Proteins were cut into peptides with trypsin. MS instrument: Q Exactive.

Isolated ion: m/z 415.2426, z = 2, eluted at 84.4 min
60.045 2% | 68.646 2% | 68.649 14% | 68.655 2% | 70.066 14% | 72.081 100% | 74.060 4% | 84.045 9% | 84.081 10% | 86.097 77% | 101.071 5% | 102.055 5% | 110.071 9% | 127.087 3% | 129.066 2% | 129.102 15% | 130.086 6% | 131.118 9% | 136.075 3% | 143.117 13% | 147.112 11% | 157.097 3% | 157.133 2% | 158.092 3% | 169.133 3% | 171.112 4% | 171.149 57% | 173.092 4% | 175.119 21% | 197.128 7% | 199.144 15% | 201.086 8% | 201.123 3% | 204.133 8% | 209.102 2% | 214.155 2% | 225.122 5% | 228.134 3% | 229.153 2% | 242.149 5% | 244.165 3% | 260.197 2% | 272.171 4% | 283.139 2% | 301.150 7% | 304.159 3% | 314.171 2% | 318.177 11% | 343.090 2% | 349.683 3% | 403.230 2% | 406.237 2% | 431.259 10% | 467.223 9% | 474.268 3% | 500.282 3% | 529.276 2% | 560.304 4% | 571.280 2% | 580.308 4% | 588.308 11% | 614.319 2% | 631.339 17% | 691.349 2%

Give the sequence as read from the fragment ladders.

The precursor ion at m/z 415.2426 carries charge 2+, so its neutral mass is 828.471 Da.

Start at 19.018 (water plus a proton) and follow the y series from the C-terminus:
y1 147.112: +128.094 = K
y2 204.133: +57.021 = G
y3 318.177: +114.044 = N
y4 431.259: +113.082 = L/I
y5 560.304: +129.045 = E
y6 631.339: +71.035 = A
Subtracting the last y ion from MH+: 198.14 = tentatively V + V

The steps fix <198.14>AELNGK, where a mass stands for residues that they leave open. Each L may be isoleucine.

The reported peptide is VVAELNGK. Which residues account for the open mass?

The gap of 198.14 is VV, calculated 198.137.
Its calculated mass is 828.471 Da, and the precursor gives 828.471.

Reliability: 0.99
Fragment assignments: 72.081 = imm(V), 86.097 = imm(L/I), 171.149 = a2, 631.339 = y6, 129.102 = y1-H2O, 199.144 = b2, 143.117 = int VA-CO, 318.177 = y3, 147.112 = y1, 84.081 = imm(K-NH3), 431.259 = y4, 84.045 = imm(E-H2O), 201.086 = int AE, 204.133 = y2, 301.150 = y3-NH3, 130.086 = y1-NH3, 102.055 = imm(E), 171.112 = int VA, 560.304 = y5, 173.092 = int AE-CO, 228.134 = int LN, 314.171 = int AEL, 614.319 = y6-NH3, 406.237 = precursor-H2O++